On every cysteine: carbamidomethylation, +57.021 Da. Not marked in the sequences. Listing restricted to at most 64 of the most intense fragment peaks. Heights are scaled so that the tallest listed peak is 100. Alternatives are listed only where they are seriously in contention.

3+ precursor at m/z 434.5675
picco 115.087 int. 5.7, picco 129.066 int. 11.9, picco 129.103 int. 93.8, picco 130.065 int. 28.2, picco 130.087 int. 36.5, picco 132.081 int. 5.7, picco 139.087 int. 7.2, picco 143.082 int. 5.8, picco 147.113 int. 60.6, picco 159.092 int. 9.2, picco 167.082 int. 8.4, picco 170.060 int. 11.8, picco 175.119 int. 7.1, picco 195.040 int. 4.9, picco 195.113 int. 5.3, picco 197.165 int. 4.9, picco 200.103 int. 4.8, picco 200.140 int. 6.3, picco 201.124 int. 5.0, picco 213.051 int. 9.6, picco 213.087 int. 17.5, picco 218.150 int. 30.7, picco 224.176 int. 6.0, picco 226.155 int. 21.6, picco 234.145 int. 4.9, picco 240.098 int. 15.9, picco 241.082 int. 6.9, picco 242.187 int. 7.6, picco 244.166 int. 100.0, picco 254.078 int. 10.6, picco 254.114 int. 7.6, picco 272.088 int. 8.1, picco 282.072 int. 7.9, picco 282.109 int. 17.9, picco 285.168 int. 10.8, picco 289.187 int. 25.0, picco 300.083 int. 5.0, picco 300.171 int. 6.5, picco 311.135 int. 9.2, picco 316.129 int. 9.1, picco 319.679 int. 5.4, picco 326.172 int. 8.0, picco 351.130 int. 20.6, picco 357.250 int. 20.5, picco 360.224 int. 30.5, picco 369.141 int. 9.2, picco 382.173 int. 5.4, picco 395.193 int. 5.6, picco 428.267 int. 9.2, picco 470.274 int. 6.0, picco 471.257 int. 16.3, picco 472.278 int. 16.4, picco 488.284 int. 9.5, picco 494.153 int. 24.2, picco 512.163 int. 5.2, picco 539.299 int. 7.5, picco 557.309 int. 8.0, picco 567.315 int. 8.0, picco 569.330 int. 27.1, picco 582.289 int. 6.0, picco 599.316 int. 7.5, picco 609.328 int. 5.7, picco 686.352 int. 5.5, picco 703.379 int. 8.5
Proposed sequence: KLWEEQQAAAK (very strong)
Mods: none; Elemental formula: C58H92N16O18; Theoretical neutral mass: 1300.6776 Da; Matched intensity: 40%; Protein: Glucosidase 2 subunit beta (Prkcsh, O08795); Species: Mus musculus; Neutral mass: 1300.681 Da; Order taken from the database: K1-L2
Marked peaks:
picco 115.087 int. 5.7 ?, picco 129.066 int. 11.9 ?, picco 129.103 int. 93.8 y1-H2O, picco 130.065 int. 28.2 ?, picco 130.087 int. 36.5 y1-NH3, picco 132.081 int. 5.7 ?, picco 139.087 int. 7.2 ?, picco 143.082 int. 5.8 ?, picco 147.113 int. 60.6 y1, picco 159.092 int. 9.2 imm W, picco 167.082 int. 8.4 ?, picco 170.060 int. 11.8 ?, picco 175.119 int. 7.1 ?, picco 195.040 int. 4.9 ?, picco 195.113 int. 5.3 ?, picco 197.165 int. 4.9 ?, picco 200.103 int. 4.8 ?, picco 200.140 int. 6.3 y2-H2O, picco 201.124 int. 5.0 y2-NH3, picco 213.051 int. 9.6 ?, picco 213.087 int. 17.5 ?, picco 218.150 int. 30.7 y2, picco 224.176 int. 6.0 b2-H2O, picco 226.155 int. 21.6 ?, picco 234.145 int. 4.9 ?, picco 240.098 int. 15.9 ?, picco 241.082 int. 6.9 ?, picco 242.187 int. 7.6 b2, picco 244.166 int. 100.0 ?, picco 254.078 int. 10.6 ?, picco 254.114 int. 7.6 ?, picco 272.088 int. 8.1 ?, picco 282.072 int. 7.9 ?, picco 282.109 int. 17.9 ?, picco 285.168 int. 10.8 ?, picco 289.187 int. 25.0 y3, picco 300.083 int. 5.0 ?, picco 300.171 int. 6.5 ?, picco 311.135 int. 9.2 ?, picco 316.129 int. 9.1 ?, picco 319.679 int. 5.4 ?, picco 326.172 int. 8.0 ?, picco 351.130 int. 20.6 ?, picco 357.250 int. 20.5 ?, picco 360.224 int. 30.5 y4, picco 369.141 int. 9.2 ?, picco 382.173 int. 5.4 ?, picco 395.193 int. 5.6 ?, picco 428.267 int. 9.2 b3, picco 470.274 int. 6.0 ?, picco 471.257 int. 16.3 y5-NH3, picco 472.278 int. 16.4 ?, picco 488.284 int. 9.5 y5, picco 494.153 int. 24.2 ?, picco 512.163 int. 5.2 ?, picco 539.299 int. 7.5 b4-H2O, picco 557.309 int. 8.0 b4, picco 567.315 int. 8.0 ?, picco 569.330 int. 27.1 ?, picco 582.289 int. 6.0 ?, picco 599.316 int. 7.5 y6-NH3, picco 609.328 int. 5.7 ?, picco 686.352 int. 5.5 b5, picco 703.379 int. 8.5 ?

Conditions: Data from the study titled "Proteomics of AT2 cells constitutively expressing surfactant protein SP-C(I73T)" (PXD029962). The sample analysed here came from Mus musculus. The sample: strain: C57BL/6J; material: isolated lung alveolar type 2 cells; genotype: Sftpc I73T knock-in with Emc3 deletion in AT2 cells (I73T/CreERT;Emc3 flox/flox). Protein cleavage by trypsin. The instrument was Q Exactive HF, and the fragmentation method was HCD.